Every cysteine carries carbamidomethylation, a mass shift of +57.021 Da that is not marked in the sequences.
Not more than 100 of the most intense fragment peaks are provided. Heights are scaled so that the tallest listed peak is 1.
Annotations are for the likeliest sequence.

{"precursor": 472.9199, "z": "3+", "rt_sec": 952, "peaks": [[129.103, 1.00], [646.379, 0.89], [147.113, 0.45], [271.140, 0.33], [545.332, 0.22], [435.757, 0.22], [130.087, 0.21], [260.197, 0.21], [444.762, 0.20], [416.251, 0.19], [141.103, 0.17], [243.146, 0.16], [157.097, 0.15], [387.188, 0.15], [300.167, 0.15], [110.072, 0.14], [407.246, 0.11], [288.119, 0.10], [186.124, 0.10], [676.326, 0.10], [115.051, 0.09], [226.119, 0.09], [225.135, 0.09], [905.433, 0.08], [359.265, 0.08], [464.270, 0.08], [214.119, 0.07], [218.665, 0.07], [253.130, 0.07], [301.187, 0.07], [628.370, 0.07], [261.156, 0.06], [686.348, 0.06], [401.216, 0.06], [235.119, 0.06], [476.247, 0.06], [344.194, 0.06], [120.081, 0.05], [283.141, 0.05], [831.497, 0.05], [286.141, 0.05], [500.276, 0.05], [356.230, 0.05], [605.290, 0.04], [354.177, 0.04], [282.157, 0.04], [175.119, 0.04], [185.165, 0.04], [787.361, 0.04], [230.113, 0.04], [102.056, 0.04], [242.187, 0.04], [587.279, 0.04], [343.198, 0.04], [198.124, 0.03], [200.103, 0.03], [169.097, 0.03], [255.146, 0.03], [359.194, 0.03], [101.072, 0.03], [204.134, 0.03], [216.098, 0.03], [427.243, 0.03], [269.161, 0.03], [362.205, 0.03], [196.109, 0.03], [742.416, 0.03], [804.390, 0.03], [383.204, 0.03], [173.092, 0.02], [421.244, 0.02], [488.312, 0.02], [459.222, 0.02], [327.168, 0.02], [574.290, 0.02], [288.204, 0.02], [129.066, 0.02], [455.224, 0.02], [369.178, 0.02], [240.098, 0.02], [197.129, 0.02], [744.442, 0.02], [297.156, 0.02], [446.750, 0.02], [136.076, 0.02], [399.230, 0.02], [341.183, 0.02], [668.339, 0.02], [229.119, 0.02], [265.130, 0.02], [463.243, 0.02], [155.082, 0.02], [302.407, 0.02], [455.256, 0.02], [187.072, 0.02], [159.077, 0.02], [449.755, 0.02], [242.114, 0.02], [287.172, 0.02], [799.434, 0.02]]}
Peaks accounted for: 147.113 (y1 +K); 261.156 (y2 +N); 362.205 (y3 +T); 476.247 (y4 +N); 605.290 (y5 +E); 676.326 (y6 +A); 804.390 (y7 +Q); 905.433 (y8 +T); 574.290 (y9++ +K(+114.04)); 157.097 (b2 +GV); 130.087 (y1-NH3); 243.146 (y2-H2O); 344.194 (y3-H2O); 173.092 (y3-NH3++); 459.222 (y4-NH3); 230.113 (y4-NH3++); 587.279 (y5-H2O); 787.361 (y7-NH3); 129.103 (a2); 242.187 (a3); 101.072 (imm. Q); 102.056 (imm. E)
Peptide call: GVLK(+114.04)TQAENTNK
Chance of being right: 0.99
Theoretical neutral mass: 1415.7369 Da; Mass error: +0.7 ppm; Backbone bonds with an ion: 10 of 11; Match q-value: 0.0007; Source protein: B-cell receptor-associated protein 29 (BCAP29, Q9UHQ4); Protein positions: 135-146

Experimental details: The sample under study is from Homo sapiens. Experimental condition: strain: U2OS; material: cells; treatment: MG132 (proteasome inhibitor); dose: 10 µM; time: 4 h; medium: DMEM with 10% fetal bovine serum; extract: diGly (K-ε-GG) antibody enrichment; fraction: pool P2. Proteolytic enzyme: trypsin. Recorded with HCD fragmentation (instrument: Q Exactive).